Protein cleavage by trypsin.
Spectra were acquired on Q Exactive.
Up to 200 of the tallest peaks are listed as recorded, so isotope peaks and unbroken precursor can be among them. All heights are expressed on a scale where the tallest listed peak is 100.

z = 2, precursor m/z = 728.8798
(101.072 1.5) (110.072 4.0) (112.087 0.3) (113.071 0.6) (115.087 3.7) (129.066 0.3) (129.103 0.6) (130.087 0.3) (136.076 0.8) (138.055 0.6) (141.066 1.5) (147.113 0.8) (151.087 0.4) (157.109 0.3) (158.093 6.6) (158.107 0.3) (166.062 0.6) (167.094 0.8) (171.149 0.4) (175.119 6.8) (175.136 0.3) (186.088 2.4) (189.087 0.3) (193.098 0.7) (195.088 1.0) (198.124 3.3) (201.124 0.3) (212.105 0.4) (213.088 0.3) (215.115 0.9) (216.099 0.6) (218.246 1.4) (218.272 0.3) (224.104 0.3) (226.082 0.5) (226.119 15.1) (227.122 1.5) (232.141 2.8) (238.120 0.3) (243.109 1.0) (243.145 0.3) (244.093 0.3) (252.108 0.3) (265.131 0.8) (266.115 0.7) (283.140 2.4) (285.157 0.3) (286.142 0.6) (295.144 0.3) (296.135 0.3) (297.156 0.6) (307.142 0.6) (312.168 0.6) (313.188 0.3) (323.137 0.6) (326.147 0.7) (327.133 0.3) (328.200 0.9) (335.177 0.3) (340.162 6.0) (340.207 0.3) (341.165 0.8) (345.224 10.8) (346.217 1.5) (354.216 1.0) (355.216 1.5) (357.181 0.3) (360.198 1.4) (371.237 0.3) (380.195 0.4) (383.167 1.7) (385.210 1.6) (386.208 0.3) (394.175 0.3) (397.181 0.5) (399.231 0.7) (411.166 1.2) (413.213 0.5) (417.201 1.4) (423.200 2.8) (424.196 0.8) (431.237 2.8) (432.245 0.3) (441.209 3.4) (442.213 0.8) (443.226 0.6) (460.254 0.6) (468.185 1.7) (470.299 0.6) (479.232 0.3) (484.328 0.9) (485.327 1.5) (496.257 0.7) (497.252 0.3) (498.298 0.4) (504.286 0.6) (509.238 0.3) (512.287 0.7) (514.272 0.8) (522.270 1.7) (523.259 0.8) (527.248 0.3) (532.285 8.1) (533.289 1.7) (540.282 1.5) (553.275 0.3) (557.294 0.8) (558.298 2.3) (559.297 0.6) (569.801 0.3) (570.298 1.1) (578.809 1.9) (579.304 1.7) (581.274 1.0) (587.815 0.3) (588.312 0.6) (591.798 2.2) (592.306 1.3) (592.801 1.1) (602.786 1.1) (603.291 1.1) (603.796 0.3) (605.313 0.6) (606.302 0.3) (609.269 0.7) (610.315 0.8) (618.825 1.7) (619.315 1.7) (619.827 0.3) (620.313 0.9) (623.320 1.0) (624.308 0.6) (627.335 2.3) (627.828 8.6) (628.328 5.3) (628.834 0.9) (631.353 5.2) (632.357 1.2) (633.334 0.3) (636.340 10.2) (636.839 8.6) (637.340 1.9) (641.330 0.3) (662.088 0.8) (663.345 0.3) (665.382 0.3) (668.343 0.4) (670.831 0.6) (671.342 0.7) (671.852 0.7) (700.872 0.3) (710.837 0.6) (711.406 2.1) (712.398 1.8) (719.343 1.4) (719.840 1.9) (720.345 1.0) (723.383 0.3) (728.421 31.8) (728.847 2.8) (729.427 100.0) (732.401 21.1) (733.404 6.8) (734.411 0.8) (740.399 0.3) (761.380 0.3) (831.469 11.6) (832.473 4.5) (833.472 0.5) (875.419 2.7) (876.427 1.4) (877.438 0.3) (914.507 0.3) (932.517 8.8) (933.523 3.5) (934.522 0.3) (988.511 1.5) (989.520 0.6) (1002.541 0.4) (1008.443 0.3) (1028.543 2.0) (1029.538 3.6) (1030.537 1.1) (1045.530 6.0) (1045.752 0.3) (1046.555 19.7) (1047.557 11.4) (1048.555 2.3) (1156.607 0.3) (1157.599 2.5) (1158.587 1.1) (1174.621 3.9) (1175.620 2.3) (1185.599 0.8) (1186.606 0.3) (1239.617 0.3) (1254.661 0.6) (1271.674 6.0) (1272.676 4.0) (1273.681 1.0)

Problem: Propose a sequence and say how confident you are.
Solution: NAPQNTVTVTAQGR (almost certain)

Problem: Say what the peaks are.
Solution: 175.119 [y1]; 232.141 [y2]; 360.198 [y3]; 431.237 [y4]; 532.285 [y5]; 631.353 [y6]; 732.401 [y7]; 831.469 [y8]; 932.517 [y9]; 1046.555 [y10]; 1174.621 [y11]; 587.815 [y11++]; 1271.674 [y12]; 636.340 [y12++]; 671.852 [y13++]; 186.088 [b2]; 283.140 [b3]; 157.109 [y1-H2O]; 215.115 [y2-NH3]; 514.272 [y5-H2O]; 914.507 [y9-H2O]; 1028.543 [y10-H2O]; 1029.538 [y10-NH3]; 1156.607 [y11-H2O]; 1157.599 [y11-NH3]; 578.809 [y11-H2O++]; 579.304 [y11-NH3++]; 627.335 [y12-H2O++]; 627.828 [y12-NH3++]; 663.345 [y13-NH3++]; 265.131 [b3-H2O]; 266.115 [b3-NH3]; 394.175 [b4-NH3]; 609.269 [b6-NH3]; 158.093 [a2]; 198.124 [int PQ-CO]; 201.124 [int TV]; 216.099 [int NT]; 226.119 [int PQ]; 243.109 [int QN]; 297.156 [int APQ]; 340.162 [int PQN]; 441.209 [int PQNT]; 443.226 [int QNTV]; 540.282 [int PQNTV]; 641.330 [int PQNTVT]; 101.072 [immonium Q]; 112.087 [immonium R-NH3]; 227.122 [int PQ isotope]; 341.165 [int PQN isotope]; 432.245 [y4 isotope]; 442.213 [int PQNT isotope]; 533.289 [y5 isotope]; 628.328 [y12-NH3++ isotope]; 628.834 [y12-NH3++ 2nd isotope]; 632.357 [y6 isotope]; 636.839 [y12++ isotope]; 637.340 [y12++ 2nd isotope]; 733.404 [y7 isotope]; 734.411 [y7 2nd isotope]; 832.473 [y8 isotope]; 833.472 [y8 2nd isotope]; 933.523 [y9 isotope]; 934.522 [y9 2nd isotope]; 1030.537 [y10-NH3 isotope]; 1047.557 [y10 isotope]; 1048.555 [y10 2nd isotope]; 1175.620 [y11 isotope]; 1272.676 [y12 isotope]; 1273.681 [y12 2nd isotope]

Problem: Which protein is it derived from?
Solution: Pectinesterase (PIB30_028575, A0ABU6VAR9, Stylosanthes scabra), residues 374 to 387 (shared; other genes: 1).